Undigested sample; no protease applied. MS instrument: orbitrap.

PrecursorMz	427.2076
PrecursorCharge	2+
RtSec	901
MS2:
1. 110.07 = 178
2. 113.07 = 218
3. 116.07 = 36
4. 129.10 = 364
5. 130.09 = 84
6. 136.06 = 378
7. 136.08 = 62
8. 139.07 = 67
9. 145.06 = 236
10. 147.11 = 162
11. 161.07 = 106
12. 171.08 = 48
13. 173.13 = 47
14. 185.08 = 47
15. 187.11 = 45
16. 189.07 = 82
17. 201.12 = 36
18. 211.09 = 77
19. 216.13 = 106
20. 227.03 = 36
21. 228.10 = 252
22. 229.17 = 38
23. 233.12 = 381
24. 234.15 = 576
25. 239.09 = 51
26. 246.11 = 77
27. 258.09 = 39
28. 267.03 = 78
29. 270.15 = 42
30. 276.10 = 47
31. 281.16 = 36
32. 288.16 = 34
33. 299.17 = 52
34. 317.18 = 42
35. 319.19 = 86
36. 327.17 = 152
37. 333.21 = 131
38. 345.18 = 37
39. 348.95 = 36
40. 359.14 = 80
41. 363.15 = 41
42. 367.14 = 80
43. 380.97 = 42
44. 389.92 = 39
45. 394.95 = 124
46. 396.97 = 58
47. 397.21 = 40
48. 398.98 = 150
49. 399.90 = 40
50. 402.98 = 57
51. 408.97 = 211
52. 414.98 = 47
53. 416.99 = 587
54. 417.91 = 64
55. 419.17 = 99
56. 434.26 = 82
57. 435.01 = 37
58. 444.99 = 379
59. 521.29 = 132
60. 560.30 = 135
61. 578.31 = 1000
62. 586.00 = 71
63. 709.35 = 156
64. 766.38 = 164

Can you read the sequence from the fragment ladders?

The precursor at m/z 427.2076 with charge 2+ has a neutral mass of 852.401 Da.

Starting from water plus a proton (19.018), the y series reads from the C-terminus:
y1 147.11: +128.09 = K
y2 234.15: +87.04 = S
y3 333.21: +99.06 = V
y4 434.26: +101.05 = T
y5 521.29: +87.03 = S
y6 578.31: +57.02 = G
y7 709.35: +131.04 = M
y8 766.38: +57.03 = G
Difference between MH+ and the last y ion: 87.03 = S

The b-ion series, read from the N-terminus, with a start of 1.007 (one proton):
b2 145.06: +144.05 = a gap that could be G + S
b3 276.10: +131.04 = M

The spectrum is assigned to SGMGSTVSK, calculated mass 852.401 Da.

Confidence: 99%
Annotated peaks: 578.31 y6 | 234.15 y2 | 129.10 y1-H2O | 228.10 GST-H2O internal | 145.06 b2 | 766.38 y8 | 147.11 y1 | 709.35 y7 | 560.30 y6-H2O | 521.29 y5 | 333.21 y3 | 216.13 y2-H2O | 130.09 y1-NH3 | 434.26 y4 | 246.11 GST internal | 276.10 b3 | 270.15 STV-H2O internal | 258.09 b3-H2O | 345.18 GSTV internal | 288.16 STV internal